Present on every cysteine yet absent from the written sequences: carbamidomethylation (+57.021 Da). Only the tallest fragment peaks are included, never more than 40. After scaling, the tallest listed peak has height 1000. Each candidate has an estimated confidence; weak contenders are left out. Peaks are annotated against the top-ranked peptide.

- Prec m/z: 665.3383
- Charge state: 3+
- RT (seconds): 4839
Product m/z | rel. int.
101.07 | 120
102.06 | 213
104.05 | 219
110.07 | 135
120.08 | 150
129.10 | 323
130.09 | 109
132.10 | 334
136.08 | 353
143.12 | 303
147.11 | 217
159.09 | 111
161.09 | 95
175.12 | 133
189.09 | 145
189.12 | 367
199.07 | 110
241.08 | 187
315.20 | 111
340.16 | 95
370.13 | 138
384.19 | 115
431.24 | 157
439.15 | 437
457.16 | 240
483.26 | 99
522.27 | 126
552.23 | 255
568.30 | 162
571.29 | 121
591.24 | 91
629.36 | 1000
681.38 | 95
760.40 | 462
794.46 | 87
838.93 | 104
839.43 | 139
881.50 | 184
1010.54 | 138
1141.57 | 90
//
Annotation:
y1 +L	132.10
y2 +G	189.12
b3 +NPQ	340.16
b15^2+	838.93
b5-H2O	522.27
b8-NH3^2+	431.24
int(PTYND)	591.24
immonium Q	101.07
immonium E	102.06
immonium H	110.07
immonium Y	136.08
b15^2+ M+1	839.43
Proposed sequence: NPQSILKPHAPTYNDEGL - 60% / other - 40%

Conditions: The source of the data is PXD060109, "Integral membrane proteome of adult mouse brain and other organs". Sampled organism(s): Mus musculus. Recorded for this sample: genotype: wild type; material: lung; extract: integral membrane fraction (carbonate-extracted); time: adult. The digestion used trypsin.